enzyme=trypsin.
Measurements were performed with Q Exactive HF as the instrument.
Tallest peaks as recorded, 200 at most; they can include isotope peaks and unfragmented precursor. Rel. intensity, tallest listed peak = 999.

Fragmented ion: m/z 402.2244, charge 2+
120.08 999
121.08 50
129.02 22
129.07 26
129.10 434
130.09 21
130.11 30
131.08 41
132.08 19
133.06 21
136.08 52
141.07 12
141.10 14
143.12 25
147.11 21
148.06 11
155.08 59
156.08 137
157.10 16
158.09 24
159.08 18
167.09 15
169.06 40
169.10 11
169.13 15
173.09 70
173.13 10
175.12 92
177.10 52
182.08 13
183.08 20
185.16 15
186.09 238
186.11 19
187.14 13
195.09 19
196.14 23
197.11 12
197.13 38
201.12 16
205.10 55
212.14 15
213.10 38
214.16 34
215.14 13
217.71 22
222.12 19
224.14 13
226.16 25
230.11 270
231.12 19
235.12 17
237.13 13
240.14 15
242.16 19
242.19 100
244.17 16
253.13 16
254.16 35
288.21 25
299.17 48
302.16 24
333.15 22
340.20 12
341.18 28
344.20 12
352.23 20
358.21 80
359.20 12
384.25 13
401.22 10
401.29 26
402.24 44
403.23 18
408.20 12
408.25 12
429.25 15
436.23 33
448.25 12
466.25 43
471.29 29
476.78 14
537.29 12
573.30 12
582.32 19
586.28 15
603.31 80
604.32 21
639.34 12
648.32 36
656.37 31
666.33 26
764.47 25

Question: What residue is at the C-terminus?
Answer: It is asparagine (N).

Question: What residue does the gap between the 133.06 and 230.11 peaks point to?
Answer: Gap 97.05: proline (P), residue mass 97.05.

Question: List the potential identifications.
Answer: FGQIKPN, 98%

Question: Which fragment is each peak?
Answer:
120.08	imm. F
121.08	imm. F 13C
133.06	y1
177.10	a2
205.10	b2
230.11	y2
231.12	y2 13C
299.17	int(GQI)
333.15	b3
340.20	y3-H2O
341.18	y3-NH3
358.21	y3
471.29	y4
582.32	y5-NH3
639.34	y6-NH3
656.37	y6

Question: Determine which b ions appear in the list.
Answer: b2 and b3.